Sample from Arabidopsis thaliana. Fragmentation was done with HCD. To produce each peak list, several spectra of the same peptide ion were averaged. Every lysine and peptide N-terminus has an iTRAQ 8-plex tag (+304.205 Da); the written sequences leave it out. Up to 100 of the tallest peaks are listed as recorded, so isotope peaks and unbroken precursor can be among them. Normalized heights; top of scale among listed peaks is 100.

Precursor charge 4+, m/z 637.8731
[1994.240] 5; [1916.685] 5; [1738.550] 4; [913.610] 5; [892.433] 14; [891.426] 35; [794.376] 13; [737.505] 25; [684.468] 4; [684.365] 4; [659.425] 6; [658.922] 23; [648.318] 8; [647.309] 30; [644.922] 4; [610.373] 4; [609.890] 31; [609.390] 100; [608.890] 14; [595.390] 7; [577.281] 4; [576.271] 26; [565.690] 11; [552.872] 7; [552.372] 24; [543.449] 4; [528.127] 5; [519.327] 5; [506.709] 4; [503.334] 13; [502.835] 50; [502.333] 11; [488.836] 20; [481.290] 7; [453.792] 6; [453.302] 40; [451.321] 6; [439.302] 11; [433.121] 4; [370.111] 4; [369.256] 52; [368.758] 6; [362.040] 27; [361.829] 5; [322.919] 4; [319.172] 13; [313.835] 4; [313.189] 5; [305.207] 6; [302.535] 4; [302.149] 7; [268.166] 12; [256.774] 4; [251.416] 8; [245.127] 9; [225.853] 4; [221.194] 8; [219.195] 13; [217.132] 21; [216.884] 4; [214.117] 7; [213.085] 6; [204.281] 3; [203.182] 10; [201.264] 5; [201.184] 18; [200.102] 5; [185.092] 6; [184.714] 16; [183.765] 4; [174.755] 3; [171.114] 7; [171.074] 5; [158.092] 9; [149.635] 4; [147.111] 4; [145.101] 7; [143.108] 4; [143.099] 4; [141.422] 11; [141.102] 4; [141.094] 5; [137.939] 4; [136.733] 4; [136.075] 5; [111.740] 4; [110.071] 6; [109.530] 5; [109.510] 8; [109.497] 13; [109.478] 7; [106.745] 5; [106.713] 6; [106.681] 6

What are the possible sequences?
KPAVVNVIIDPFAGAESGR
Probability: 99%

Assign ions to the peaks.
y1-17 (158.092), AV internal (171.114), DP-28 internal (185.092), AGA internal (200.102), DP internal (213.085), VN internal (214.117), PF-28 internal (217.132), PF internal (245.127), PAV internal (268.166), y3-17 (302.149), whole tag (305.207), VVN internal (313.189), y3 (319.172), b1^2 (369.256), b3^2 (453.302), b4^2 (502.835), b4^2 M+1 (503.334), b5^2 (552.372), b5^2 M+1 (552.872), y6 (576.271), y6 M+1 (577.281), b6^2 (609.390), b6^2 M+1 (609.890), y7 (647.309), y7 M+1 (648.318), b7^2 (658.922), b7^2 M+1 (659.425), b1 (737.505), y8 (794.376), y9 (891.426), y9 M+1 (892.433)

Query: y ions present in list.
y3, y6, y7, y8 and y9.

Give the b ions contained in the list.
b1, b3, b4, b5, b6 and b7.